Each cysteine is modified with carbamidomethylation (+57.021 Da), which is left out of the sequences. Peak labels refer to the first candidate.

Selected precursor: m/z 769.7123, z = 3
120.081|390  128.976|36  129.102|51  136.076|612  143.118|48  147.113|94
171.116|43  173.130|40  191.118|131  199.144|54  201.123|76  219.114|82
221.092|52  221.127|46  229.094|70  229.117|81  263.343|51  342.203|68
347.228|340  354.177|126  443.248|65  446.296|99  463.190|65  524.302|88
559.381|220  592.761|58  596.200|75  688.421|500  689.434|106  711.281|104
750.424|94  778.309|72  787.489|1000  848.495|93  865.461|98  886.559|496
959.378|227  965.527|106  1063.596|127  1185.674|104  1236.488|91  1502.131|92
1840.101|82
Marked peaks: [(787.489, "y7"), (136.076, "Y immonium"), (688.421, "y6"), (886.559, "y8"), (120.081, "F immonium"), (347.228, "y3"), (959.378, "b8"), (559.381, "y5"), (191.118, "a2"), (1185.674, "y12"), (446.296, "y4"), (147.113, "y1"), (1236.488, "b11"), (219.114, "b2"), (229.117, "int(VE)"), (201.123, "int(SL)"), (596.200, "b5"), (229.094, "int(GGN)"), (342.203, "int(VEL)"), (443.248, "int(ELVT)"), (199.144, "int(VV)"), (221.092, "int(YG)"), (129.102, "y1-H2O"), (173.130, "int(SL-CO)")]
Peptide candidates:
#1 FADDM[Oxidation]YSLYGGNAVVELVTVK: 99%
Molecular formula: C104H159N23O34S; Theoretical neutral mass: 2306.1141 Da; Precursor mass error: +0.4 ppm; Species: Homo sapiens; Residues whose order the peaks leave open: F1-A2, D3-M5, Y6-L8, N12-A13, T19-V20

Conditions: Source species: Homo sapiens. Digestion: trypsin. Method used for fragmentation: HCD.